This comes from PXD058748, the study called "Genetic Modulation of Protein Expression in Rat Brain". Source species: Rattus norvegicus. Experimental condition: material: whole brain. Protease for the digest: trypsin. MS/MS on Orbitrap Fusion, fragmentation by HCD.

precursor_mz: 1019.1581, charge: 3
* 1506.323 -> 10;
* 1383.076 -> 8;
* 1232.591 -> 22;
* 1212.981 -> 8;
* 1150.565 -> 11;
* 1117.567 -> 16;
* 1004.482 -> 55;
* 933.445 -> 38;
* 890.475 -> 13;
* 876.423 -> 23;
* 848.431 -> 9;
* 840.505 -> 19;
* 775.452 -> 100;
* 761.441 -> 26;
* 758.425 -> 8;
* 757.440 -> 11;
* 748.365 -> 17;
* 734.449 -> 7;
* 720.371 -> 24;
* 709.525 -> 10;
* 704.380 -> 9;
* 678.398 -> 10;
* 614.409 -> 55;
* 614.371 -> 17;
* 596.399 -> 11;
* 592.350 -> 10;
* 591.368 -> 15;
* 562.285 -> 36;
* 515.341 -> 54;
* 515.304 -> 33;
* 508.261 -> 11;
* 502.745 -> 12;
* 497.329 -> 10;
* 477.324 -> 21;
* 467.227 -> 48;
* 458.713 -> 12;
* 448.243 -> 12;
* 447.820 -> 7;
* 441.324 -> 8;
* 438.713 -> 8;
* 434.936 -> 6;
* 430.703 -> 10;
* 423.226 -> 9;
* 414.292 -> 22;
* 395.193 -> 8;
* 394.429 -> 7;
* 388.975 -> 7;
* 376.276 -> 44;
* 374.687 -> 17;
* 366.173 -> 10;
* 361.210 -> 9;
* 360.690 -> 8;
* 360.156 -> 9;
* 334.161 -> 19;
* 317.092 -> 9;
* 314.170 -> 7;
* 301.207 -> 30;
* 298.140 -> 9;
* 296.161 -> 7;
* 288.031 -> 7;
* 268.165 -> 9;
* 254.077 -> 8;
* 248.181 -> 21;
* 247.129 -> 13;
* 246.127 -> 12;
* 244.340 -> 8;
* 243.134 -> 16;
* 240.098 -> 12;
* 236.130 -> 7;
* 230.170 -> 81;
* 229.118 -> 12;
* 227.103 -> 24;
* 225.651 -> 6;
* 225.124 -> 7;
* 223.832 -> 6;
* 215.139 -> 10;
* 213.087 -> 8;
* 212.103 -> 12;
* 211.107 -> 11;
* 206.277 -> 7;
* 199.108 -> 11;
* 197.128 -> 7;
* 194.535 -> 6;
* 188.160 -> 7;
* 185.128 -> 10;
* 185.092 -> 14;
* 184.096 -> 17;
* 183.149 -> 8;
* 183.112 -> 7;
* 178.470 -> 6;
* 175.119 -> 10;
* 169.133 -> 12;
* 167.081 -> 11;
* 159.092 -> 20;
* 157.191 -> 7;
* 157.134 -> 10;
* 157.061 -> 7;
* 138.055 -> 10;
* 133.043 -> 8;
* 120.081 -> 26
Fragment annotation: y1 +K[+229.1629] (376.276), y2 +T (477.324), y3 +N (591.368), y4 +S (678.398), y5 +P (775.452), y6 +D (890.475), y8 +EM (1150.565), b1 +[+229.1629]-M (361.210), b2 +S (448.243), b3 +N (562.285), b4 +W (748.365), b5 +Q (876.423), b6 +G (933.445), b7 +A (1004.482), b8 +I (1117.567), b9 +D (1232.591), y5-H2O (757.440), y5-NH3 (758.425), y7-NH3++ (502.745), a4 (720.371), a5 (848.431), internal-LEA-H2O (296.161), internal-LEA (314.170), immonium C(cam) (133.043), immonium W (159.092), whole tag (230.170)
Rank 1: [+229.1629]-MSNWQGAIDSC[+57.0215]LEALEMDPSNTK[+229.1629] (99%)
Calculated monoisotopic mass: 3054.4502 Da; Precursor mass error: +0.7 ppm; Share of listed intensity explained: 40%; Bonds covered: 16 of 22; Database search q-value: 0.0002